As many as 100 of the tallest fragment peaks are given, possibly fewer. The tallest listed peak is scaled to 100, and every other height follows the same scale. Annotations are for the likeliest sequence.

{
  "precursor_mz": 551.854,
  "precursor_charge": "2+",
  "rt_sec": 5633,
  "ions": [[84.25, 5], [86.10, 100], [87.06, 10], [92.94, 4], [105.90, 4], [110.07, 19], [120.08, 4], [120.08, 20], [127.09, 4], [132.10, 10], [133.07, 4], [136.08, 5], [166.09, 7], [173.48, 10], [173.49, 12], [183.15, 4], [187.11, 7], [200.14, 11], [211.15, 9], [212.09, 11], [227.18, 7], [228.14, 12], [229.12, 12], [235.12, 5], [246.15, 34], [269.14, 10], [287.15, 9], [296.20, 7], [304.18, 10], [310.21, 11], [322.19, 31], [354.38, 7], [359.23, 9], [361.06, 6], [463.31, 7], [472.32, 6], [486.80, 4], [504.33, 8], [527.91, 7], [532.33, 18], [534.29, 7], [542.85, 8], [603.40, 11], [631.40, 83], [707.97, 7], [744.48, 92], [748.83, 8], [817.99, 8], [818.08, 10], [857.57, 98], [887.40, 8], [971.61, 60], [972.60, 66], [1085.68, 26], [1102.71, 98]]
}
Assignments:
m/z 86.10: immonium L/I
m/z 87.06: immonium N
m/z 110.07: immonium H
m/z 132.10: y(1)+
m/z 183.15: PL-CO internal
m/z 211.15: PL internal
m/z 227.18: IL internal
m/z 228.14: y(2)-H2O+
m/z 229.12: y(2)-NH3+
m/z 235.12: HP internal
m/z 246.15: y(2)+
m/z 304.18: b(3)-H2O+
m/z 310.21: PLV internal
m/z 322.19: b(3)+
m/z 359.23: y(3)+
m/z 472.32: y(4)+
m/z 504.33: a(5)+
m/z 532.33: b(5)+
m/z 542.85: parent-H2O++
m/z 603.40: a(6)+
m/z 631.40: b(6)+
m/z 744.48: b(7)+
m/z 857.57: b(8)+
m/z 971.61: b(9)+
m/z 1102.71: parent+
Call: ALHPLVILNI (confidence 0.99)
Modifications: none; Theoretical neutral mass: 1101.6910 Da; Matched intensity: 72%; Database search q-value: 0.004; Protein match: COP9 signalosome complex subunit 6 (COPS6, Q7L5N1); Taxon: Homo sapiens; Precursor neutral mass: 1101.693 Da

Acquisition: The sample originates from Homo sapiens. Sample conditions: run type: fraction series; strain: SK-N-MC expressing HLA-A*02:01; material: cells; health: Ewing sarcoma; treatment: untreated; extract: HLA class I peptides (bb7.2 immunoprecipitation); fraction: 3. The peptides were not produced by a protease digestion step. Mass spectrometer used: Orbitrap Fusion.